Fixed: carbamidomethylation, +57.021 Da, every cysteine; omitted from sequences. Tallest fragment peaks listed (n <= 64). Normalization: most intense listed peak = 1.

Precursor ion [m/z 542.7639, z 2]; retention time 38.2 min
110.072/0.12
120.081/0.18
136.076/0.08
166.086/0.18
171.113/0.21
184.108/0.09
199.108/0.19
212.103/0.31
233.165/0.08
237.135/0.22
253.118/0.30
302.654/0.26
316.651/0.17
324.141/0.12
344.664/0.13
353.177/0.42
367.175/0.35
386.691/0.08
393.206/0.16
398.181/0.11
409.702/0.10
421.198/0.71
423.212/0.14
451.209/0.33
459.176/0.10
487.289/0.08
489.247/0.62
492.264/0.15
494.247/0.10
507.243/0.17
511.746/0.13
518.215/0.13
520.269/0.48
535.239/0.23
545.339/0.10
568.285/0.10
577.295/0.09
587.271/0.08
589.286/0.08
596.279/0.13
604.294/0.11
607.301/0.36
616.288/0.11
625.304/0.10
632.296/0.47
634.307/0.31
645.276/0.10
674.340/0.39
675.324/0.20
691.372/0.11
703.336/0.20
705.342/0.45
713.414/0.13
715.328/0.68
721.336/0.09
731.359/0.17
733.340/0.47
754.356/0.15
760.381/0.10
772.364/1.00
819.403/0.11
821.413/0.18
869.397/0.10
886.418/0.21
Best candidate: TPNPWHVSF, probability 99%
Modifications: none | Theoretical neutral mass: 1083.5138 Da | Error: -0.5 ppm | Cleavages seen: 7 of 8 | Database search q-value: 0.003 | Precursor neutral mass: 1083.513 Da | Termini: one end was not made by the enzyme | Residues whose order the peaks leave open: T1-P2
Peak labels:
- 110.07: immonium H
- 120.08: immonium F
- 166.09: y1
- 171.11: a2
- 199.11: b2
- 253.12: y2
- 367.18: b6²⁺
- 386.69: y6²⁺
- 398.18: internal NPW
- 421.20: internal PWH
- 423.21: internal WHV
- 489.25: y4
- 520.27: internal PWHV
- 535.24: internal NPWH
- 568.29: a5
- 596.28: b5
- 607.30: internal PWHVS
- 632.30: internal PNPWH
- 675.32: y5
- 705.34: a6
- 715.33: b6-H2O
- 731.36: internal PNPWHV
- 733.34: b6
- 869.40: y7-NH3
- 886.42: y7

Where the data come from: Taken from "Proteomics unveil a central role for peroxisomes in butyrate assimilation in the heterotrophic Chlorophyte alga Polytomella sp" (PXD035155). Organism of origin: Polytomella sp. SAG 198.80. Proteolysis was carried out with trypsin. For these measurements the instrument was Q Exactive HF.